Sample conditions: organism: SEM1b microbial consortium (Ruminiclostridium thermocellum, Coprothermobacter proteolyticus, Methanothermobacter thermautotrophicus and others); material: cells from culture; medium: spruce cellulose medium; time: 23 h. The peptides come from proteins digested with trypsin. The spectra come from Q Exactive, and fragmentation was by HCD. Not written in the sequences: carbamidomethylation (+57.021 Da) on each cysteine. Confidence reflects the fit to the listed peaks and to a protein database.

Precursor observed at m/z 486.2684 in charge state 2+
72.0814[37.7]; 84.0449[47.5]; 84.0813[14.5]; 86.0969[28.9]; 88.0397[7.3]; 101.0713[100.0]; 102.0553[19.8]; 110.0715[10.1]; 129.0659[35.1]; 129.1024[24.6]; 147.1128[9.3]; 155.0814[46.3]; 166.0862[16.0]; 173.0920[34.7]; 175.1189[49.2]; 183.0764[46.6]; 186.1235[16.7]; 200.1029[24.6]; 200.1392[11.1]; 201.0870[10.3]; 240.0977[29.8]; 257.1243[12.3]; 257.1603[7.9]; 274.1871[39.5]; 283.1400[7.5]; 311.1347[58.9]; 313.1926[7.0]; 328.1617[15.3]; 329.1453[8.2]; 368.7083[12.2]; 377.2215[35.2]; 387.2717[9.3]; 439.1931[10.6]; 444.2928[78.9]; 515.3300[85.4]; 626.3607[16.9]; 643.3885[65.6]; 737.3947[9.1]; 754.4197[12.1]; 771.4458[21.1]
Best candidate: EAQQAGLVR
ID confidence: 99%
Chemical formula: C40H70N14O14 | Precursor error: +2.7 ppm | Bond coverage: 7 of 8 | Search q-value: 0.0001 | From protein: GTP-dependent nucleic acid-binding protein EngD (COPRO5265_1291, B5Y9Z6) | Species: Coprothermobacter proteolyticus | Observed mass: 970.522 Da | Order taken from the database: E1-A2
Fragment assignments: imm. V (72.0814), imm. E-H2O (84.0449), imm. L/I (86.0969), imm. Q (101.0713), a1 (102.0553), internal AG (129.0659), a2 (173.0920), y1 (175.1189), b2-H2O (183.0764), internal AQ (200.1029), b2 (201.0870), internal QQ (257.1243), y2-NH3 (257.1603), y2 (274.1871), b3-H2O (311.1347), internal AQQ (328.1617), b3 (329.1453), y3 (387.2717), b4-H2O (439.1931), y4 (444.2928), y5 (515.3300), y6-NH3 (626.3607), y6 (643.3885), y7-NH3 (754.4197), y7 (771.4458)